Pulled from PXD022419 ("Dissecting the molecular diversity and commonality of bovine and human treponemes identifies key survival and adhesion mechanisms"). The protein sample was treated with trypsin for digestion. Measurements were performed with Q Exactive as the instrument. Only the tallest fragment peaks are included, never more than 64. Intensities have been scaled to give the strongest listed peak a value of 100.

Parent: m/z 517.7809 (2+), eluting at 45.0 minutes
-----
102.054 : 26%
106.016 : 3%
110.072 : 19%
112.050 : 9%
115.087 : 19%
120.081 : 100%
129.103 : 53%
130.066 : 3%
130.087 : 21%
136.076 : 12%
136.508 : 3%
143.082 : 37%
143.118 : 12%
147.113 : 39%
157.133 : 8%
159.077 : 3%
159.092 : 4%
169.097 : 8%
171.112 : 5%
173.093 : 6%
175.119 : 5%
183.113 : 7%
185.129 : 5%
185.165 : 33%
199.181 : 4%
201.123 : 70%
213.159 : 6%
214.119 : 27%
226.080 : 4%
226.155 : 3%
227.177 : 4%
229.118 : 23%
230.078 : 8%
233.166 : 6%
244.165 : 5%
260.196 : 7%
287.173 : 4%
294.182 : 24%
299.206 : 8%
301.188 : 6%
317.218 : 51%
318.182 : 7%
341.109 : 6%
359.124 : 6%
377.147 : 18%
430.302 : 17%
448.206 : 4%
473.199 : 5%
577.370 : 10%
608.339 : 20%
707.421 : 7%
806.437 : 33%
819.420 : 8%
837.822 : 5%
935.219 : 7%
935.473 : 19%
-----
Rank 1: VENDFLGLK, 99%
Monoisotopic mass: 1033.5444 Da
Precursor error: +2.7 ppm
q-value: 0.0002
Protein match: Galactokinase (galK, S5ZYL5)
Protein positions: 167-175
Order taken from the database: V1-E2, N3-D4
Fragment assignments:
-----
102.054 : 26% = imm(E)
106.016 : 3% = ?
110.072 : 19% = ?
112.050 : 9% = ?
115.087 : 19% = ?
120.081 : 100% = imm(F)
129.103 : 53% = y1-H2O+
130.066 : 3% = ?
130.087 : 21% = y1-NH3+
136.076 : 12% = ?
136.508 : 3% = ?
143.082 : 37% = ?
143.118 : 12% = internal LG-CO
147.113 : 39% = y1+
157.133 : 8% = ?
159.077 : 3% = ?
159.092 : 4% = ?
169.097 : 8% = ?
171.112 : 5% = internal LG
173.093 : 6% = ?
175.119 : 5% = ?
183.113 : 7% = ?
185.129 : 5% = ?
185.165 : 33% = ?
199.181 : 4% = ?
201.123 : 70% = a2+
213.159 : 6% = ?
214.119 : 27% = ?
226.080 : 4% = ?
226.155 : 3% = ?
227.177 : 4% = ?
229.118 : 23% = b2+
230.078 : 8% = internal ND
233.166 : 6% = ?
244.165 : 5% = ?
260.196 : 7% = y2+
287.173 : 4% = ?
294.182 : 24% = ?
299.206 : 8% = y3-H2O+
301.188 : 6% = ?
317.218 : 51% = y3+
318.182 : 7% = internal FLG
341.109 : 6% = ?
359.124 : 6% = ?
377.147 : 18% = internal NDF
430.302 : 17% = y4+
448.206 : 4% = ?
473.199 : 5% = ?
577.370 : 10% = y5+
608.339 : 20% = ?
707.421 : 7% = ?
806.437 : 33% = y7+
819.420 : 8% = ?
837.822 : 5% = ?
935.219 : 7% = ?
935.473 : 19% = ?
-----